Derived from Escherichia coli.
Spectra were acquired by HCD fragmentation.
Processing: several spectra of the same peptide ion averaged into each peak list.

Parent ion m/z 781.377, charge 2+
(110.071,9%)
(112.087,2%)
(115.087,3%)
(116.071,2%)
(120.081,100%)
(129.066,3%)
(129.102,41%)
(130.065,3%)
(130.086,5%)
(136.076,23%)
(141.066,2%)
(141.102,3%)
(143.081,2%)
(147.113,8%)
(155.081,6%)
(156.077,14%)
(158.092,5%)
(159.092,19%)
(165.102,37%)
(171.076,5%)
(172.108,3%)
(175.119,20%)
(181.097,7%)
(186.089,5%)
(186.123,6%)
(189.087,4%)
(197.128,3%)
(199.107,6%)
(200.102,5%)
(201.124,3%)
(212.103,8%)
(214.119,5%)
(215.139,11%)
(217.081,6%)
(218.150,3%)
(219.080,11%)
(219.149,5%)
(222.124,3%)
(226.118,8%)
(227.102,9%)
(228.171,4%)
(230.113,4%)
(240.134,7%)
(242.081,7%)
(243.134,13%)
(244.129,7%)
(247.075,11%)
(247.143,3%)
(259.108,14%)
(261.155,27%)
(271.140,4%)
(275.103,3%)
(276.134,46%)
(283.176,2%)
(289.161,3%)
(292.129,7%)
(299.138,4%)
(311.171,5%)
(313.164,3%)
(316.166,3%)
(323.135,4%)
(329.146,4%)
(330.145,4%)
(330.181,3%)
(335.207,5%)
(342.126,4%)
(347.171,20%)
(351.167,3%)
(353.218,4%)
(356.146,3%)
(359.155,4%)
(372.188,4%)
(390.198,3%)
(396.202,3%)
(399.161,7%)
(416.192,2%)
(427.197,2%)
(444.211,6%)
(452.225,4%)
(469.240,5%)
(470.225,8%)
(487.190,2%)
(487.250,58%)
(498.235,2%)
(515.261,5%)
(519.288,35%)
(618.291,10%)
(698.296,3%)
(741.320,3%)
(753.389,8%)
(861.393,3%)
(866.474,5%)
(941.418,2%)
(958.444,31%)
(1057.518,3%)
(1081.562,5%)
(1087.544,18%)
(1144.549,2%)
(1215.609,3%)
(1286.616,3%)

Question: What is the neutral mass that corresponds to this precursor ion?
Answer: In daltons, 1560.739, from (m/z − 1.00728) × 2.

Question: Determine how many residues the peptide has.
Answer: Peptide length = 14 residues.

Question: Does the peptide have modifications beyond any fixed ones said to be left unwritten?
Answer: The answer is no.

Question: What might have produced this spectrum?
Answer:
1. FQAASVPGWMPENK | 99%

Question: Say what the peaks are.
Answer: AA-CO internal 115.087, immonium F 120.081, y1-H2O 129.102, y1-NH3 130.086, AA internal 143.081, y1 147.113, PG internal 155.081, immonium W 159.092, QA-CO internal 172.108, VP internal 197.128, PE-CO internal 199.107, QA internal 200.102, AAS-H2O internal 212.103, PE internal 227.102, AAS internal 230.113, y2-NH3 244.129, b2-NH3 259.108, y2 261.155, QAA internal 271.140, b2 276.134, b3-NH3 330.145, b3 347.171, y3-H2O 372.188, y3 390.198, y4-H2O 469.240, y4-NH3 470.225, y4 487.250, y5 618.291, PGWMPE internal 698.296, y7 861.393, y8-NH3 941.418, y8 958.444, y9 1057.518, y10 1144.549, y12 1286.616

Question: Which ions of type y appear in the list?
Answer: y1, y2, y3, y4, y5, y7, y8, y9, y10 and y12.

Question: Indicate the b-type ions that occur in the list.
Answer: b2 and b3.

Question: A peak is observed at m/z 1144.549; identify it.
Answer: The peak at m/z 1144.549 belongs to y10, i.e. the last 10 residues (SVPGWMPENK), charge 1+.